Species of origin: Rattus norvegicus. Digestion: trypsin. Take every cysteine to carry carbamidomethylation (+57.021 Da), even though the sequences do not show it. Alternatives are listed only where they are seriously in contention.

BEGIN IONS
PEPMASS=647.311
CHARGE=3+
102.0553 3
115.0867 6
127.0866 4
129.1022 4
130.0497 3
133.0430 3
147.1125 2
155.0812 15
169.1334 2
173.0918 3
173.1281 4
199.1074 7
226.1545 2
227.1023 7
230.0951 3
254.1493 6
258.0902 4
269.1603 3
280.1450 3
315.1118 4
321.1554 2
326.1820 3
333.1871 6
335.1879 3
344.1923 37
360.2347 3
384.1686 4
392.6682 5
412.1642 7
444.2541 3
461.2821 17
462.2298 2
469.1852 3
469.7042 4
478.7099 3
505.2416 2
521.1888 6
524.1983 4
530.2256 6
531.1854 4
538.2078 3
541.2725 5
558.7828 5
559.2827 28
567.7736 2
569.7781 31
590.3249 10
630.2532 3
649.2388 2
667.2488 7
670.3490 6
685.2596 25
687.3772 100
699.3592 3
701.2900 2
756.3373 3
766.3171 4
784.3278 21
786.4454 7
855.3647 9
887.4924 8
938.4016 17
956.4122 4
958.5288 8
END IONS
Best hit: (pyro)-QSPGPCGSEVATVPETGRK
ID confidence: very high, 99%
PTMs: cyclisation to pyroglutamate on the N-terminus; Calculated mass: 1938.9105 Da; Matched intensity: 56%; Cleavages seen: 9 of 18; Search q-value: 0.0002; Order not shown by the fragments: Q1-G7, S8-V10, G17-R18
Peak labels: 102.0553 (imm E); 127.0866 (internal PG-28); 129.1022 (y1-18); 133.0430 (imm C(cam)); 147.1125 (y1); 155.0812 (internal PG); 173.0918 (internal AT); 199.1074 (internal PE-28); 227.1023 (internal PE); 230.0951 (internal PC-28); 258.0902 (internal PC); 315.1118 (internal GPC); 335.1879 (y6-18^2+); 344.1923 (y6^2+); 360.2347 (y3); 412.1642 (internal PGPC); 444.2541 (y8^2+); 461.2821 (y4); 469.1852 (internal PGPCG); 531.1854 (internal PCGSE); 541.2725 (internal PETGR); 590.3249 (y5); 630.2532 (internal PCGSEV); 649.2388 (b7-18); 667.2488 (b7); 670.3490 (y6-17); 687.3772 (y6); 786.4454 (y7); 887.4924 (y8); 958.5288 (y9)